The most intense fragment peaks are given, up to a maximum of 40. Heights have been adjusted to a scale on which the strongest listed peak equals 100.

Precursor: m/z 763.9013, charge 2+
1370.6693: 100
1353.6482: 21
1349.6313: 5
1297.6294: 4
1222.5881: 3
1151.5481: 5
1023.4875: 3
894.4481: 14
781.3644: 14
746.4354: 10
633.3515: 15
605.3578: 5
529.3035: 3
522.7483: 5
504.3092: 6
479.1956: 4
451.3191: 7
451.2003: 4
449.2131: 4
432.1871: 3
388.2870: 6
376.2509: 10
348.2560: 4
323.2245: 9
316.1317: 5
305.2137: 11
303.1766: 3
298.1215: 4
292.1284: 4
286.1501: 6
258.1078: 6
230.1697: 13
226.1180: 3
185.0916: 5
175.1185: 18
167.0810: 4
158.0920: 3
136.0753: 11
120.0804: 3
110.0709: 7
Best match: (tmtpro)-AQELPSMYQR
Conf.: 0.99
Mods: a TMTpro tag on the N-terminus; Molecular formula: C60[13C]7H108N16[15N]2O20S; Calculated mass: 1525.7884 Da; Backbone bonds with an ion: 6 of 9; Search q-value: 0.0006; Protein match: Prohibitin-2 (Phb2, O35129); Species: Mus musculus; Measured neutral mass: 1525.788 Da; Stretches of unproven order: P5-Y8
Annotation:
1370.6693: 100 <unknown>
1353.6482: 21 <unknown>
1349.6313: 5 <unknown>
1297.6294: 4 <unknown>
1222.5881: 3 <unknown>
1151.5481: 5 <y9>
1023.4875: 3 <y8>
894.4481: 14 <y7>
781.3644: 14 <y6>
746.4354: 10 <b4>
633.3515: 15 <b3>
605.3578: 5 <a3>
529.3035: 3 <unknown>
522.7483: 5 <unknown>
504.3092: 6 <b2>
479.1956: 4 <PSMY internal>
451.3191: 7 <unknown>
451.2003: 4 <unknown>
449.2131: 4 <y3-NH3>
432.1871: 3 <unknown>
388.2870: 6 <unknown>
376.2509: 10 <b1>
348.2560: 4 <a1>
323.2245: 9 <unknown>
316.1317: 5 <PSM internal>
305.2137: 11 <intact tag>
303.1766: 3 <y2>
298.1215: 4 <PSM-H2O internal>
292.1284: 4 <unknown>
286.1501: 6 <y2-NH3>
258.1078: 6 <unknown>
230.1697: 13 <unknown>
226.1180: 3 <unknown>
185.0916: 5 <unknown>
175.1185: 18 <y1>
167.0810: 4 <unknown>
158.0920: 3 <y1-NH3>
136.0753: 11 <immonium Y>
120.0804: 3 <unknown>
110.0709: 7 <unknown>

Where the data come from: The specimen is from Mus musculus. Sample conditions: material: chondrocytes; extract: total protein (unenriched); fraction: 12. Protein cleavage by trypsin. Instrument = Orbitrap Fusion Lumos.